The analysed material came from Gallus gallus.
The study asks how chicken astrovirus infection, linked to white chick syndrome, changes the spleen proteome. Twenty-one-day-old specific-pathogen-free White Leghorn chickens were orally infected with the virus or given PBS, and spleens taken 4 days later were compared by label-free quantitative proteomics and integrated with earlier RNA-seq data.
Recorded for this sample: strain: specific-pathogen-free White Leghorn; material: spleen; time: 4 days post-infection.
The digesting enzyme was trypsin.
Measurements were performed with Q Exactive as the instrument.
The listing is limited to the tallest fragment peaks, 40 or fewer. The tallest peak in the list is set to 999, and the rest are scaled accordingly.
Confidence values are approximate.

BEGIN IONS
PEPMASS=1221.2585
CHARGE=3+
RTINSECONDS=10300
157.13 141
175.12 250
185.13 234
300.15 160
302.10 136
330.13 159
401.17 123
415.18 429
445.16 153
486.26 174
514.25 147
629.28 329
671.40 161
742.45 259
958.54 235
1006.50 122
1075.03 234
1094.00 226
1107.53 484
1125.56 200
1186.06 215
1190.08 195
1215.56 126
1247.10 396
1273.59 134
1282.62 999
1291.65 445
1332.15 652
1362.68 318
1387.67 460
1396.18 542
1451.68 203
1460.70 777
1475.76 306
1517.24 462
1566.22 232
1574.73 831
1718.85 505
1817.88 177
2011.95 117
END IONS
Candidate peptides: {"LADDVDLEQVANETHGHVGADLAALC[+45.9877]SEAALQAIR": "99%"}
Modified residues: methylthio (MMTS) blocking on C26
Formula: C153H249N45O55S2
Calculated mass: 3660.7512 Da
Precursor error: +0.7 ppm
Explained intensity: 84%
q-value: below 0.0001
From protein: Transitional endoplasmic reticulum ATPase (VCP, A0A8V0YHC8)
Residues: 434-468
Taxon: Gallus gallus
Observed mass: 3660.754 Da
Identified fragments: a(2) at 157.13, y(1) at 175.12, b(2) at 185.13, b(3) at 300.15, internal ADD at 302.10, internal DDV at 330.13, internal ADDV at 401.17, b(4) at 415.18, internal DDVD at 445.16, b(5) at 514.25, b(6) at 629.28, y(7) at 742.45, y(9) at 958.54, y(20)++ at 1006.50, y(21)++ at 1075.03, b(21)++ at 1094.00, y(10) at 1107.53, y(22)++ at 1125.56, b(23)++ at 1186.06, y(23)++ at 1190.08, y(24)++ at 1247.10, y(25)++ at 1282.62, y(12) at 1291.65, y(26)++ at 1332.15, y(13) at 1362.68, y(27)-NH3++ at 1387.67, y(27)++ at 1396.18, y(28)-H2O++ at 1451.68, y(28)++ at 1460.70, y(14) at 1475.76, y(29)++ at 1517.24, y(17) at 1718.85